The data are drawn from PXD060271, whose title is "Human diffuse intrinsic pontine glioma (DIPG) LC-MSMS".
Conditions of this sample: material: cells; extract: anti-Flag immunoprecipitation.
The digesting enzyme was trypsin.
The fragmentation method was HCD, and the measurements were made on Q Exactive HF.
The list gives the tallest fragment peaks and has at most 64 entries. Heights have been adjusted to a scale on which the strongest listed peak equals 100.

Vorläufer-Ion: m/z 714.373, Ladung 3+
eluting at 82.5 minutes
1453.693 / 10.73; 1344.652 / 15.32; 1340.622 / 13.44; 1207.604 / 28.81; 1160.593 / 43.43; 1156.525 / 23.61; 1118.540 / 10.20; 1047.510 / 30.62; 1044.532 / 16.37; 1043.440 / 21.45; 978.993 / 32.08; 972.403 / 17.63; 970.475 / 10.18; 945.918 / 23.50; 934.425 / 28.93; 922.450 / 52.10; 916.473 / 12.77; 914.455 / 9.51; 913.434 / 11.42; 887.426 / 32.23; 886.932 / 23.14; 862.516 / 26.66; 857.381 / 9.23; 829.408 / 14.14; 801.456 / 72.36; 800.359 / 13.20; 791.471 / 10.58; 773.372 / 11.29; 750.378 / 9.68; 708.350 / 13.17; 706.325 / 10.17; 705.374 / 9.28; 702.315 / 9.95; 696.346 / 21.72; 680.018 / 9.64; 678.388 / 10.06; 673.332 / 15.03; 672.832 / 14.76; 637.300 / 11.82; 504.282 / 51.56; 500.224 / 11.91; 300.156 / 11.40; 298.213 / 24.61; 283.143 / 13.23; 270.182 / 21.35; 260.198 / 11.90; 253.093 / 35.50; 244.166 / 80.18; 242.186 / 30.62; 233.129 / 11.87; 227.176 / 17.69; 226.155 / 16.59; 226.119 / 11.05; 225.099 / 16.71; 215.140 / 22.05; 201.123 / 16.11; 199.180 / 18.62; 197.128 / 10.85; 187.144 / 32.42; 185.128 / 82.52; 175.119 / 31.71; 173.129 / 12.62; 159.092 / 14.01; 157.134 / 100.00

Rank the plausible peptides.
1. ALLADIEAHYQDPSLPYPK	0.99

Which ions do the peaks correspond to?
y2 (244.166); y4 (504.282); y7 (801.456); y8 (916.473); y9 (1044.532); y10 (1207.604); y11 (1344.652); y11^2 (672.832); y12^2 (708.350); y14^2 (829.408); y15^2 (886.932); y16^2 (922.450); y17^2 (978.993); b2 (185.128); b3 (298.213); b12 (1340.622); y2-H2O (226.155); y16-H2O^2 (913.434); y17-NH3^2 (970.475); a2 (157.134); SL-CO internal (173.129); LL-CO internal (199.180); SL internal (201.123); LL internal (227.176); LAD internal (300.156); AHYQ internal (500.224); y11^2 isotope (673.332); y15^2 isotope (887.426)